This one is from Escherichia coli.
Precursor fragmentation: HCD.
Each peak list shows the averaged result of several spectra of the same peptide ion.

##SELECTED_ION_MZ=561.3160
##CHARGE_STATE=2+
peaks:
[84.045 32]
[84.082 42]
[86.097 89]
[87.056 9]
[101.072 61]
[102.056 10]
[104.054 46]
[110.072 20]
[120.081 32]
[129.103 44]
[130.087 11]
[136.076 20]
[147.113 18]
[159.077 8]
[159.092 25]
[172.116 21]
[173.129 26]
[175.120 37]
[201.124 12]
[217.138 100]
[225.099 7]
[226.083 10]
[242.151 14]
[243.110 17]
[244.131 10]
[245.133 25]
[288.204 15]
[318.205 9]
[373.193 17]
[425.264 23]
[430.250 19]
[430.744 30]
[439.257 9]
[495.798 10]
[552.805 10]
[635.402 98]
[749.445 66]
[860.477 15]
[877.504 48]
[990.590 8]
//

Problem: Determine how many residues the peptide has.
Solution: Number of residues: 9.

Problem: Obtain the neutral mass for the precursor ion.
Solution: 1120.617 Da, obtained as 2 × (m/z − 1.00728).

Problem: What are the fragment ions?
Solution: immonium Q-NH3 = 84.045; immonium L/I = 86.097; immonium N = 87.056; immonium Q = 101.072; immonium M = 104.054; immonium H = 110.072; y1 = 175.120; a2 = 217.138; LQ internal = 242.151; QN internal = 243.110; b2 = 245.133; y2 = 288.204; y5++ = 318.205; b3 = 373.193; y3 = 425.264; y7-NH3++ = 430.744; y7++ = 439.257; y8++ = 495.798; prec-NH3++ = 552.805; y5 = 635.402; y6 = 749.445; y7-NH3 = 860.477; y7 = 877.504; y8 = 990.590

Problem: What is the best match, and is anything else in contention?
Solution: MLQNPIHLR
Match probability: 99%